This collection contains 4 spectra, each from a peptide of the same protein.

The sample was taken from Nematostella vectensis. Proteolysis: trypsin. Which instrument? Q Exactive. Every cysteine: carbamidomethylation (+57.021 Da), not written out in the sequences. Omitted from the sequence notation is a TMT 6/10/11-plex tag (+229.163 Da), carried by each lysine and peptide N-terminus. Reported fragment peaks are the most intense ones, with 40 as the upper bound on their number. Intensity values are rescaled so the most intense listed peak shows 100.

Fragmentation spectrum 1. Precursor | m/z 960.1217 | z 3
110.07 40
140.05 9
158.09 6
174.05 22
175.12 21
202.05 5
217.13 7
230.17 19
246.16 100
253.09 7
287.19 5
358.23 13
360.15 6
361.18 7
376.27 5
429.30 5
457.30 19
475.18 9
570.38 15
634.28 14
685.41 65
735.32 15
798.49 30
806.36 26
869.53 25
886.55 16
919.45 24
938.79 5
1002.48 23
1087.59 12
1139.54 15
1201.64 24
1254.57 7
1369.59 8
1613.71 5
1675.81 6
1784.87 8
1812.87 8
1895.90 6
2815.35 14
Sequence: GAVLDLAW(+31.99)NPFDDHM(+15.99)IATGSEDAR
P(correct): 85%
Peaks accounted for: imm(H) (110.07), y1-NH3 (158.09), y1 (175.12), intact tag (230.17), y2 (246.16), int. DH (253.09), b1 (287.19), b2 (358.23), int. PFD (360.15), y3 (361.18), a3 (429.30), b3 (457.30), int. PFDD (475.18), b4 (570.38), y6 (634.28), b5 (685.41), y7 (735.32), b6 (798.49), y8 (806.36), b7 (869.53), y9 (919.45), p-CH4SO³⁺ (938.79), y10-CH4SO (1002.48), b8 (1087.59), y11-CH4SO (1139.54), b9 (1201.64), y12-CH4SO (1254.57), y13-CH4SO (1369.59), y15-CH4SO (1613.71), b13 (1675.81), a14 (1784.87), b14 (1812.87), b15-CH4SO (1895.90)

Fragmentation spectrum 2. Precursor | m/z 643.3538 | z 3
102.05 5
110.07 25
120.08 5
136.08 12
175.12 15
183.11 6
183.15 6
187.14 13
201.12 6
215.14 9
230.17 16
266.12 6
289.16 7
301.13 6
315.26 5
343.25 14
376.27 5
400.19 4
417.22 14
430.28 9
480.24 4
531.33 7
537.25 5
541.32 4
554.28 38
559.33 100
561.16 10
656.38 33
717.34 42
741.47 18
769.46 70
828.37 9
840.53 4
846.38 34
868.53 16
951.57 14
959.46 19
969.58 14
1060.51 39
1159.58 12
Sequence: ISEPLVTLEYHQNR
P(correct): 99%
Peaks accounted for: imm(E) (102.05), imm(H) (110.07), imm(Y) (136.08), y1 (175.12), int. VT-H2O (183.11), int. TL-CO (187.14), int. VT (201.12), int. TL (215.14), intact tag (230.17), int. HQ (266.12), y2 (289.16), int. YH (301.13), a1 (315.26), b1 (343.25), y3-NH3 (400.19), y3 (417.22), b2 (430.28), y7²⁺ (480.24), a3 (531.33), y4-NH3 (537.25), b3-H2O (541.32), y4 (554.28), b3 (559.33), b4 (656.38), y5 (717.34), a5 (741.47), b5 (769.46), y6-H2O (828.37), a6 (840.53), y6 (846.38), b6 (868.53), b7-H2O (951.57), y7 (959.46), b7 (969.58), y8 (1060.51), y9 (1159.58)

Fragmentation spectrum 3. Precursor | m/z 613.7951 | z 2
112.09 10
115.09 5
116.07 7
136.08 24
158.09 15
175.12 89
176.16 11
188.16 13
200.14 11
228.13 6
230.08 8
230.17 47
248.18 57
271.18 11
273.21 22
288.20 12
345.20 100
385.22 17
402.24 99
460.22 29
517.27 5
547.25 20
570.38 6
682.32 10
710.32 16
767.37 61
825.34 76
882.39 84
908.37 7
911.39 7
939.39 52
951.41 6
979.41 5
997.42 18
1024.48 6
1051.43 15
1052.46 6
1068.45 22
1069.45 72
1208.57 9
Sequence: N(+0.98)DSYDNIR
P(correct): 99%
Peaks accounted for: imm(R-NH3) (112.09), imm(Y) (136.08), y1-NH3 (158.09), y1 (175.12), int. NI-CO (200.14), int. NI (228.13), int. DN (230.08), intact tag (230.17), y2-NH3 (271.18), y2 (288.20), b1 (345.20), y3-NH3 (385.22), y3 (402.24), b2 (460.22), y4 (517.27), b3 (547.25), a4 (682.32), b4 (710.32), y6 (767.37), b5 (825.34), y7 (882.39), a6 (911.39), b6 (939.39), a7 (1024.48), b7 (1052.46)

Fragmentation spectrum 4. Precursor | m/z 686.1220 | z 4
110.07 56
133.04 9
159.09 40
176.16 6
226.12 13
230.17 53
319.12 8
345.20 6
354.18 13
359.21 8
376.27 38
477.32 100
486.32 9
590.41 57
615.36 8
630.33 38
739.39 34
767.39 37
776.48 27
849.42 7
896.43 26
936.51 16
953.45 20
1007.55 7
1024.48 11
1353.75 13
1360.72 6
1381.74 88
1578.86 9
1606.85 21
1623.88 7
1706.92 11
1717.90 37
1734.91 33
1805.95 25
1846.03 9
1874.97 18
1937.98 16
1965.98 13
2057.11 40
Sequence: EVN(+0.98)GHEGAKPQQACWLTK
P(correct): 95%
Peaks accounted for: imm(H) (110.07), imm(C(cam)) (133.04), imm(W) (159.09), int. PQ (226.12), intact tag (230.17), int. PQQ (354.18), b1 (359.21), y1 (376.27), y2 (477.32), int. GAK (486.32), y3 (590.41), int. EGAK (615.36), b4 (630.33), a5 (739.39), b5 (767.39), y4 (776.48), b6 (896.43), y5 (936.51), b7 (953.45), y6 (1007.55), b8 (1024.48), a9 (1353.75), y9 (1360.72), b9 (1381.74), a11 (1578.86), b11 (1606.85), a12 (1706.92), b12 (1734.91), b13 (1805.95), y12 (1846.03), a14 (1937.98), b14 (1965.98)

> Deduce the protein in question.
Coronin (NEMVEDRAFT_v1g12130, A7SAI2).

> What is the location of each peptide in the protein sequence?
NDSYDNIR (20-27), GAVLDLAWNPFDDHMIATGSEDAR (80-103), ISEPLVTLEYHQNR (118-131), EVNGHEGAKPQQACWLTK (209-226).

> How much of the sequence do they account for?
Coverage 16% (64/394 residues).